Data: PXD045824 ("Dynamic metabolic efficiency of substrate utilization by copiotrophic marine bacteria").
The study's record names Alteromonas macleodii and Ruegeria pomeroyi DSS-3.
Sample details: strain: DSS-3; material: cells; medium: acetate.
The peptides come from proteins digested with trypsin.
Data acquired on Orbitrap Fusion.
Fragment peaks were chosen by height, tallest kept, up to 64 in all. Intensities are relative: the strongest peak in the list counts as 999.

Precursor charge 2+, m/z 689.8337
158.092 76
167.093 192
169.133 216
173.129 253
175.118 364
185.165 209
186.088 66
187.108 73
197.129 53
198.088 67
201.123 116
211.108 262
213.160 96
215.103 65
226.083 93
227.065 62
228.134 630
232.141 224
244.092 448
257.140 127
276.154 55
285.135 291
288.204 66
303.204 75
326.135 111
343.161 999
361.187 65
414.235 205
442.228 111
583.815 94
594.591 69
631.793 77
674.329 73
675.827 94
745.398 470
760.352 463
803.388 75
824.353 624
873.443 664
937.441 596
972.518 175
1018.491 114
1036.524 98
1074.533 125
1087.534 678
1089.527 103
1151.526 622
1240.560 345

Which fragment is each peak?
[(175.118, "y1"), (232.141, "y2"), (361.187, "y3"), (824.353, "y7"), (937.441, "y8"), (1036.524, "y9"), (1151.526, "y10"), (228.134, "b2"), (343.161, "b3"), (442.228, "b4"), (1018.491, "b9"), (158.092, "y1-NH3"), (873.443, "y8-CH4SO"), (1087.534, "y10-CH4SO"), (631.793, "y11-NH3²⁺"), (211.108, "b2-NH3"), (326.135, "b3-NH3"), (414.235, "a4"), (173.129, "int. LS-CO"), (185.165, "int. VL-CO"), (187.108, "int. DV-CO"), (201.123, "int. LS"), (213.160, "int. VL"), (215.103, "int. DV"), (244.092, "int. QD")]

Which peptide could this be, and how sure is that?
VQDVLSQM(ox)TEGR (prob. 99%)